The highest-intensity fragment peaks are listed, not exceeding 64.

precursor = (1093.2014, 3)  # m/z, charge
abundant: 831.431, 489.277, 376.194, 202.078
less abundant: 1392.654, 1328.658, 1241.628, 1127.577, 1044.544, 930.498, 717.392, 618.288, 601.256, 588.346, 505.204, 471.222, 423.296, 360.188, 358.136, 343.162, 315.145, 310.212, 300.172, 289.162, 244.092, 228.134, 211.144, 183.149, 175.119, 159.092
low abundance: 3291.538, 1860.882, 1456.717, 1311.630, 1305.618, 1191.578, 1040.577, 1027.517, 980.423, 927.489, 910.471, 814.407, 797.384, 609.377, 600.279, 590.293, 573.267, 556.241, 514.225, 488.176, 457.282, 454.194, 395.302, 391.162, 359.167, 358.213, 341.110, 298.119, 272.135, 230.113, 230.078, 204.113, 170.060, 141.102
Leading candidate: LNDQFPLVIWQTGSGTQSNM[Oxidation]NVNEVISNR [99%]
Share of listed intensity explained: 83% | Backbone bonds with an ion: 18 of 28 | Precursor neutral mass: 3276.582 Da
Assigned peaks: 159.092 Imm-W, 175.119 y1, 183.149 internal PL-CO, 211.144 internal PL, 228.134 b2, 230.078 internal ND, 230.113 internal QT, 244.092 internal DQ, 272.135 y2-NH3, 289.162 y2, 300.172 internal IW, 310.212 internal PLV, 315.145 internal WQ, 343.162 b3, 358.136 internal NDQ, 358.213 internal FPL, 359.167 y3-NH3, 376.194 y3, 391.162 internal DQF, 423.296 internal PLVI, 454.194 b4-NH3, 457.282 internal FPLV, 471.222 b4, 489.277 y4, 505.204 internal NDQF, 588.346 y5, 590.293 a5, 600.279 b5-H2O, 601.256 b5-NH3, 609.377 internal PLVIW, 618.288 b5, 717.392 y6, 814.407 y7-NH3, 831.431 y7, 910.471 b8-NH3, 927.489 b8, 930.498 y8, 1027.517 y9-NH3, 1040.577 b9, 1044.544 y9, 1127.577 y10-CH4SO, 1191.578 y10, 1241.628 y11-CH4SO, 1305.618 y11, 1328.658 y12-CH4SO, 1392.654 y12, 1456.717 y13-CH4SO

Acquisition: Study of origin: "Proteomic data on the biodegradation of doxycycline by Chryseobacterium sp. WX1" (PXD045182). The sample analysed here came from Chryseobacterium sp. P567. The sample: strain: WX1; material: cells; time: 24 h; medium: doxycycline degradation medium. Proteins were cut into peptides with trypsin. Instrument and fragmentation method: Orbitrap Exploris 480, HCD.